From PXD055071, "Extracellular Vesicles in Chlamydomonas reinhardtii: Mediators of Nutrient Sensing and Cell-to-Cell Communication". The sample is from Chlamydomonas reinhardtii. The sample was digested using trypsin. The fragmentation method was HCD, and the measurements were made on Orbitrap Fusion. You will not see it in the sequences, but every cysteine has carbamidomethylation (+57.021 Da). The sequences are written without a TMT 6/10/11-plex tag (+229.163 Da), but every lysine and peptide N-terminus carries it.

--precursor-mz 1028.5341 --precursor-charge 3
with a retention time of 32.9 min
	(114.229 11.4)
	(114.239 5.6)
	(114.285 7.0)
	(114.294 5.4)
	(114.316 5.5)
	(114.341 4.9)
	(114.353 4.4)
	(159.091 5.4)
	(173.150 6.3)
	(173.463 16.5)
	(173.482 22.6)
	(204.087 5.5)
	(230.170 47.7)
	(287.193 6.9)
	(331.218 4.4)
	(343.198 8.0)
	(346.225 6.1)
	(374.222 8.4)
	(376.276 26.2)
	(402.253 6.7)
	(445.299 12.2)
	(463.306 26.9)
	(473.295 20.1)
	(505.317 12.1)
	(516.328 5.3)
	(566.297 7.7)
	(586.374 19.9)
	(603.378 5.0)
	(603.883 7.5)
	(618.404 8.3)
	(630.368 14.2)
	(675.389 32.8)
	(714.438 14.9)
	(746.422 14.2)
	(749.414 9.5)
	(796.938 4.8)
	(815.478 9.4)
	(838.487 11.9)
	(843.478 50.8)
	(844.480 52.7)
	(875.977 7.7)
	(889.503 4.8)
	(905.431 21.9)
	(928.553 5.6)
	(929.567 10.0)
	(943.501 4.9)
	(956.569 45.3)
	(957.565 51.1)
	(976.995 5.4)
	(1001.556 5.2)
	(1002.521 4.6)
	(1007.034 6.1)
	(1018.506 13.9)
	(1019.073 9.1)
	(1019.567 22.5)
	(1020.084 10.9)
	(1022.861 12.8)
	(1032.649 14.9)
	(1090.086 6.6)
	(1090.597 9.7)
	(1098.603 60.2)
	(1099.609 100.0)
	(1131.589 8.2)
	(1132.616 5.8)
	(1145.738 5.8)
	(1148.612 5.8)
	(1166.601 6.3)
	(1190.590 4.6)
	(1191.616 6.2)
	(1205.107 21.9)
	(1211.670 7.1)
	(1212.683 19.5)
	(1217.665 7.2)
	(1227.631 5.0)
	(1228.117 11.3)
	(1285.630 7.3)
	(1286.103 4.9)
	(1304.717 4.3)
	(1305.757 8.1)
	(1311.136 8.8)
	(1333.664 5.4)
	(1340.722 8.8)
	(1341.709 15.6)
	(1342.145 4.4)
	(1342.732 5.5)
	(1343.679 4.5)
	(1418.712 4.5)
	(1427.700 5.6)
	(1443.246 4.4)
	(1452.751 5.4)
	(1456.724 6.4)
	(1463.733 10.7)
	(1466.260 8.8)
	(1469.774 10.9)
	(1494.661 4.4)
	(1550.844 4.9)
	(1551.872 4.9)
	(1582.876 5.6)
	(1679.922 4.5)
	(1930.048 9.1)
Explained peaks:
  376.276 y1+ +K
  463.306 y2+ +S
  675.389 y4+ +PD
  1032.649 y5+ +K
  1145.738 y6+ +I
  1305.757 y7+ +C
  746.422 y8++ +W
  875.977 y10++ +CV
  976.995 y12++ +SD
  1090.086 y14++ +LL
  1227.631 y16++ +CD
  331.218 b1+ +T
  402.253 b2+ +A
  630.368 b4+ +ID
  905.431 b6+ +CD
  1018.506 b7+ +L
  1131.589 b8+ +L
  1333.664 b10+ +SD
  1205.107 b16++
  1311.136 b18++ +PD
  445.299 y2-H2O+
  1022.861 prec-NH3+++
  159.091 imm. W
  230.170 whole tag
Shortlist:
#1 TAIDCDLLSDCVWCIKPDSK | 99%
Modified residues: only the fixed ones; Formula: C125[13C]12H222N29[15N]3O41S3; Calculated monoisotopic mass: 3082.5746 Da; Precursor error: +1.9 ppm; Backbone bonds with an ion: 14 of 19; Order taken from the database: I3-D4, C5-D6, S9-D10, C11-V12, P17-D18
Apparently also in the isolation window: GSVLQEIPYGYLEK (2+, m/z 1027.59): b2+ 374.222, b3+ 473.295, y2+ 505.317, b4+ 586.374, y3+ 618.404, b5+ 714.438, y5+ 838.487, b6+ 843.478, y6+ 1001.556, y7+ 1098.603, y9+ 1340.722